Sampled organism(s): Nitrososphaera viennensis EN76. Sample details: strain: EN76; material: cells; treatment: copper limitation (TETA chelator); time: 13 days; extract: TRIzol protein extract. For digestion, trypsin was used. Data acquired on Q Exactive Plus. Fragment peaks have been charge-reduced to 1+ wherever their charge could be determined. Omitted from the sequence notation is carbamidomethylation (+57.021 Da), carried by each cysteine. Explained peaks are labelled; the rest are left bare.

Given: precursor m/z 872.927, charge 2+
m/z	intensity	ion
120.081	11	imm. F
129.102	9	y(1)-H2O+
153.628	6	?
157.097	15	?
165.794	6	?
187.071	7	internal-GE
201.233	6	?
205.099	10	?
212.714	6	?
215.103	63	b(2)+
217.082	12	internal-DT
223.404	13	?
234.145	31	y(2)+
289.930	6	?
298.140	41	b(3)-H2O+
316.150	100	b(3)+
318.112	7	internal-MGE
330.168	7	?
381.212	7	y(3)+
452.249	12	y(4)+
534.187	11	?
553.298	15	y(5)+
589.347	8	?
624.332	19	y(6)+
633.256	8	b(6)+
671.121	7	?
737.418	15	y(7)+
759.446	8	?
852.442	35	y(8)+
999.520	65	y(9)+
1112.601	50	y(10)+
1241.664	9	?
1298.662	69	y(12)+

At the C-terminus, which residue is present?
Lysine (K).

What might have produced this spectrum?
VDTMGELFDLATAFSK
Certainty: almost certain, 99%

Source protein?
Acetyl-CoA synthetase (ADP-forming) (NVIE_024650, A0A060HJJ1), residues 279 to 294.

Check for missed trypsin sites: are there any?
The peptide contains none.

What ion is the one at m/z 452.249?
m/z: 452.249 | Ion: y(4)+ | Description: the last 4 residues (AFSK), charge 1+

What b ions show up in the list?
b2, b3 and b6.